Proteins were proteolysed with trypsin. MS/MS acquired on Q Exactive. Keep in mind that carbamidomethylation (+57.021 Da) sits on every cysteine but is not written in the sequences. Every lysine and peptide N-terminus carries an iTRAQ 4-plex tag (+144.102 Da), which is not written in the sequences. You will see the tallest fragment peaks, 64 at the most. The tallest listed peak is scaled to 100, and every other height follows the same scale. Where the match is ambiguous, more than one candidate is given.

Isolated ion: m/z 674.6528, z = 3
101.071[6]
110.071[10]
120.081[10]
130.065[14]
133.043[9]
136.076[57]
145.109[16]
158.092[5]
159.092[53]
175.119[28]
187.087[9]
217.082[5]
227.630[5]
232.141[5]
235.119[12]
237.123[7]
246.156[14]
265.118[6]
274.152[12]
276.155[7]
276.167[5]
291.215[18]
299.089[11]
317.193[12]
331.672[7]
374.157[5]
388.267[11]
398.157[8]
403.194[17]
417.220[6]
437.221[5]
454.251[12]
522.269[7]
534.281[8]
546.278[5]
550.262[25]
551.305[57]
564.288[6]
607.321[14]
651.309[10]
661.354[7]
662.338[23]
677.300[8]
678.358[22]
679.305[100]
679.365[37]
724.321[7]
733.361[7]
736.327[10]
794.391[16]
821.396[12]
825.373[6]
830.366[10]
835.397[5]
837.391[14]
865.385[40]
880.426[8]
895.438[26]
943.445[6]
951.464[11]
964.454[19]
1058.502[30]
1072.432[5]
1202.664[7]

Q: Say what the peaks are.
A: 175.119 (y1 +R); 246.156 (y2 +A); 317.193 (y3 +A); 454.251 (y4 +H); 227.630 (y4 2+); 551.305 (y5 +P); 276.155 (y5 2+); 679.365 (y6 +Q); 794.391 (y7 +D); 895.438 (y8 +T); 1058.502 (y9 +Y); 274.152 (b1 +E); 403.194 (b2 +E); 550.262 (b3 +F); 679.305 (b4 +E); 865.385 (b5 +W); 964.454 (b6 +V); 158.092 (y1-NH3); 437.221 (y4-NH3); 534.281 (y5-NH3); 662.338 (y6-NH3); 331.672 (y6-NH3 2+); 522.269 (a3); 651.309 (a4); 837.391 (a5); 217.082 (internal TD); 235.119 (internal PH); 237.123 (internal YT-CO); 265.118 (internal YT); 101.071 (imm(Q)); 110.071 (imm(H)); 120.081 (imm(F)); 136.076 (imm(Y)); 159.092 (imm(W)); 145.109 (cleaved tag)

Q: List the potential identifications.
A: EEFEWVYTDQPHAAR [0.99]